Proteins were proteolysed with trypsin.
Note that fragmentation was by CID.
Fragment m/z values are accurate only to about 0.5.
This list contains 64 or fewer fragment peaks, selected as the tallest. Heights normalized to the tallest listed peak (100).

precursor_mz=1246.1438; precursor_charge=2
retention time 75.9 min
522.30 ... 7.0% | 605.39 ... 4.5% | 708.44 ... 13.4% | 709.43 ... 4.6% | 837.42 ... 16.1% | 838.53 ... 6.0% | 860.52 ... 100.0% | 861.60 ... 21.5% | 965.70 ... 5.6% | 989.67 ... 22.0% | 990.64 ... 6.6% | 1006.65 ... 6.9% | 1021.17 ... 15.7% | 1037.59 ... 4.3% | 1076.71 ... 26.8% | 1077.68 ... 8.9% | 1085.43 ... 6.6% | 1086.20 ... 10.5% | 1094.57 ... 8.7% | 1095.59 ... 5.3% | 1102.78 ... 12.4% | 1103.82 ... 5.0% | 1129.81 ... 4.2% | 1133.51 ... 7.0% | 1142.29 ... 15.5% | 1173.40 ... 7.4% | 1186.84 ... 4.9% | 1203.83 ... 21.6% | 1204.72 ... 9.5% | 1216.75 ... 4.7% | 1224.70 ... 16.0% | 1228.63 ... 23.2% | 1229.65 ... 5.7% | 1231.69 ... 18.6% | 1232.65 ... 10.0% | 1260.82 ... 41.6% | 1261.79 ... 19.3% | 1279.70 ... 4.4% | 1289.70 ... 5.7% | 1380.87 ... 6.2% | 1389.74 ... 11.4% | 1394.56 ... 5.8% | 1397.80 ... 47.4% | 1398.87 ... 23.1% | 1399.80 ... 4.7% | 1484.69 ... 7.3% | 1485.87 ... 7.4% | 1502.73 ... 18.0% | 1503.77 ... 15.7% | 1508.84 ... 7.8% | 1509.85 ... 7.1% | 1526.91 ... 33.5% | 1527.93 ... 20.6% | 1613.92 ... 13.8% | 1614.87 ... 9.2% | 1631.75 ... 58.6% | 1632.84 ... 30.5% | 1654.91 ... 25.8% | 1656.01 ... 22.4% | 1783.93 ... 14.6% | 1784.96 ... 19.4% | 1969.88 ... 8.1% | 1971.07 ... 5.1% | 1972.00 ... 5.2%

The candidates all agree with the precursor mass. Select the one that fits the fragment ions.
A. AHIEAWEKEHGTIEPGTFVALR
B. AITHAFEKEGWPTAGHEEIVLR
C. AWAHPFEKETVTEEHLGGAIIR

Best fit: A
b and y ions matched to peaks: 23 for A, 3 for B and 6 for C.

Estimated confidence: 0.99
Peak annotations: 605.39 [y5]; 860.52 [y8 +PGT]; 989.67 [y9 +E]; 1102.78 [y10 +I]; 1203.83 [y11 +T]; 1260.82 [y12 +G]; 1397.80 [y13 +H]; 1526.91 [y14 +E]; 1654.91 [y15 +K]; 1783.93 [y16 +E]; 1969.88 [y17 +W]; 1021.17 [y18(2+) +A]; 1142.29 [y20(2+) +IE]; 522.30 [b5]; 708.44 [b6 +W]; 837.42 [b7 +E]; 965.70 [b8 +K]; 1094.57 [b9 +E]; 1231.69 [b10 +H]; 1389.74 [b12 +GT]; 1502.73 [b13 +I]; 1631.75 [b14 +E]; 1186.84 [y11-17]; 1380.87 [y13-17]; 1508.84 [y14-18]; 1484.69 [b13-18]; 1485.87 [b13-17]; 1613.92 [b14-18]; 1076.71 [b9-18 or y19-18(2+)]; 709.43 [b6 13C]; 838.53 [b7 13C]; 861.60 [y8 13C]; 990.64 [y9 13C]; 1095.59 [b9 13C]; 1103.82 [y10 13C]; 1204.72 [y11 13C]; 1232.65 [b10 13C]; 1261.79 [y12 13C]; 1398.87 [y13 13C]; 1503.77 [b13 13C]; 1527.93 [y14 13C]; 1632.84 [b14 13C]; 1656.01 [y15 13C]; 1784.96 [y16 13C]; 1971.07 [y17 13C]